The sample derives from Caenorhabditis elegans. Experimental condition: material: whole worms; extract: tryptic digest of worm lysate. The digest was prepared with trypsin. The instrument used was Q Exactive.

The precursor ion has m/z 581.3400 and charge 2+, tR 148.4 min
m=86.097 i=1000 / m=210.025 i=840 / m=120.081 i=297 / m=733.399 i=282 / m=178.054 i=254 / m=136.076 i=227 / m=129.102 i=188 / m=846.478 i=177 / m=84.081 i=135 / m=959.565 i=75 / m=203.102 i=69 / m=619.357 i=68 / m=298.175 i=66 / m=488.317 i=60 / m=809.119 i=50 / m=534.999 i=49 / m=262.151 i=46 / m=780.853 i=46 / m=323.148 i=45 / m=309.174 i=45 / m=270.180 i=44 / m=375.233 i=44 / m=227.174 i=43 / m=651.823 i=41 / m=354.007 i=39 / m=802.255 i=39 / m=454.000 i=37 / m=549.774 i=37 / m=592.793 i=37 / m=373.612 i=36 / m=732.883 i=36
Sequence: TTLLNMLLSR - 0.99
PTMs: none | Formula: C50H92N14O15S | Mass error: +5.8 ppm | Matched intensity: 43% | Bonds covered: 7 of 9 | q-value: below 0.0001 | Species: Caenorhabditis elegans | Neutral mass: 1160.665 Da | Order taken from the database: S9-R10
What each peak is: y(2) at 262.151 | y(3) at 375.233 | y(4) at 488.317 | y(5) at 619.357 | y(6) at 733.399 | y(7) at 846.478 | y(8) at 959.565 | b(2) at 203.102 | b(3)-H2O at 298.175 | LL internal at 227.174 | imm. L/I at 86.097